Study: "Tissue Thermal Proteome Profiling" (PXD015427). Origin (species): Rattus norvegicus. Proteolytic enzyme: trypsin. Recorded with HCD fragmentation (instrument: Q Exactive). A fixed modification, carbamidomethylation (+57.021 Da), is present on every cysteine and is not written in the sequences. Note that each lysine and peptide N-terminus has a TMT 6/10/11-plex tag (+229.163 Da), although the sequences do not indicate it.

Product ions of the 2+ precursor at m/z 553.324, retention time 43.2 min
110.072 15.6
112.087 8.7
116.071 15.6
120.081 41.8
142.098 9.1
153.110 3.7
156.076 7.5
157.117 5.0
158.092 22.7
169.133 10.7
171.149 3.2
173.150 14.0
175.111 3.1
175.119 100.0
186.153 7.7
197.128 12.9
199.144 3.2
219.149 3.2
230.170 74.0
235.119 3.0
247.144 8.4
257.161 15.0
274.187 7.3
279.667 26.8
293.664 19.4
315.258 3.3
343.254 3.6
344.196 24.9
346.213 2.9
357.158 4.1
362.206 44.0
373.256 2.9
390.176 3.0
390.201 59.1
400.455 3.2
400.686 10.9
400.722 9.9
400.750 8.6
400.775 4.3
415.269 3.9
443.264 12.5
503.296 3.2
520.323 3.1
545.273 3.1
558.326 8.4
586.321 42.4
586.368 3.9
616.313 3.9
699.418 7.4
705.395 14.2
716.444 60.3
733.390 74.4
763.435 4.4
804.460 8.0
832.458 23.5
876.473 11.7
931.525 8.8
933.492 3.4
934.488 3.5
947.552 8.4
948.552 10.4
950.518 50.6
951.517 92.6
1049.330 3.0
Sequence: CPVFVVR (confidence 0.98)
Mods: only the fixed ones
Molecular formula: C48[13C]4H85N12[15N]O11S
Backbone bonds with an ion: 5 of 6
Protein's organism: Rattus norvegicus
Precursor neutral mass: 1104.633 Da
Order not shown by the fragments: P2-V3
Marked peaks: 175.119 y1; 733.390 b4; 230.170 cleaved tag; 716.444 y6; 390.201 b1; 362.206 a1; 586.321 b3; 120.081 imm. F; 344.196 int. PVF; 832.458 b5; 158.092 y1-NH3; 257.161 y2-NH3; 705.395 a4; 197.128 int. PV; 443.264 int. PVFV; 169.133 int. PV-CO; 931.525 b6; 112.087 imm. R-NH3; 558.326 a3; 247.144 int. VF; 804.460 a5; 699.418 y6-NH3; 274.187 y2; 503.296 y4-NH3; 219.149 int. VF-CO; 171.149 int. VV-CO; 199.144 int. VV; 520.323 y4; 346.213 int. VFV; 373.256 y3